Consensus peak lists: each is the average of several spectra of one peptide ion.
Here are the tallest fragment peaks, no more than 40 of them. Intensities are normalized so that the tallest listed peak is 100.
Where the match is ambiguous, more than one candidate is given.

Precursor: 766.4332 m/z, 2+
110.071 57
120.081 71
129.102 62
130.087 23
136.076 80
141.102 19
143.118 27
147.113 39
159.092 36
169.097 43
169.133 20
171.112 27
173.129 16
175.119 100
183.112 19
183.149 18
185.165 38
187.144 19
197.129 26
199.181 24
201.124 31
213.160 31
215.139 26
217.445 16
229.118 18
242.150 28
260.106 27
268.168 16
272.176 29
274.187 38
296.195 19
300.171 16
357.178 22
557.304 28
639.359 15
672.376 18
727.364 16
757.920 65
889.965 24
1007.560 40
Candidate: RGVGQYLLEEVLR (weak, 60%)
Fragment annotation: 175.119 is y(1) | 757.920 is precursor-NH3^2+ | 136.076 is imm. Y

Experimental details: Taxon: Escherichia coli. Spectra were acquired by HCD fragmentation.